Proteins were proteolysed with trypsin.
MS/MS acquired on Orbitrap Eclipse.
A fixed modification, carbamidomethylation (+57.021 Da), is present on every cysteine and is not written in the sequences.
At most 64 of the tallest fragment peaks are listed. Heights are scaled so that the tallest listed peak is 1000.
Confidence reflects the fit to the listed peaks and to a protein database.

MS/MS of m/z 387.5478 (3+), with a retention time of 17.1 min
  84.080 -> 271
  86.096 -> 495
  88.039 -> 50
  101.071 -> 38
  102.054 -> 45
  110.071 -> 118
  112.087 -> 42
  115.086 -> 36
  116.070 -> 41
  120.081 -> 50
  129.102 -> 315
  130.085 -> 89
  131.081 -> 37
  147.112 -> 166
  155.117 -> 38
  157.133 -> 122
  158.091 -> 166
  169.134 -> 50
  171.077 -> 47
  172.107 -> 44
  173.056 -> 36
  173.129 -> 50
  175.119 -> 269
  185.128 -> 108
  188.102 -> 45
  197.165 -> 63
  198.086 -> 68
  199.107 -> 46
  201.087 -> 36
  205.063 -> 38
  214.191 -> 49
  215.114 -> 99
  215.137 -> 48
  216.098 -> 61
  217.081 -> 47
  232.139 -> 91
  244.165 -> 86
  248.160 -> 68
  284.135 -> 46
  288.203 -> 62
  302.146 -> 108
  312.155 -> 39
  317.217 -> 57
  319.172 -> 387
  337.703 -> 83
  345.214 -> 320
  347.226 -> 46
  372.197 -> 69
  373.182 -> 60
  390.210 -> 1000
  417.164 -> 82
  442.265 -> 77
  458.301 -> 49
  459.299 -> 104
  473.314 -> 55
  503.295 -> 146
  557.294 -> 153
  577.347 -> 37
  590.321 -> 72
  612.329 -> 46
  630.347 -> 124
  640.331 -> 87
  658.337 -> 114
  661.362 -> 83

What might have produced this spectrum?
  KIAEDTLASGR, probability 99%

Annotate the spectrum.
  84.080 immonium K-NH3
  86.096 immonium L/I
  88.039 immonium D
  102.054 immonium E
  112.087 immonium R-NH3
  157.133 int IA-CO
  158.091 y1-NH3+
  175.119 y1+
  185.128 int IA
  198.086 int ASG-H2O
  201.087 int AE
  214.191 a2+
  215.114 y2-NH3+
  215.137 int TL
  216.098 int ASG
  217.081 int DT
  232.139 y2+
  302.146 y3-NH3+
  319.172 y3+
  372.197 y4-H2O+
  373.182 y4-NH3+
  390.210 y4+
  417.164 int AEDT
  442.265 b4+
  503.295 y5+
  557.294 b5+
  630.347 a6+
  640.331 b6-H2O+
  658.337 b6+

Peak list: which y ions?
y1, y2, y3, y4 and y5.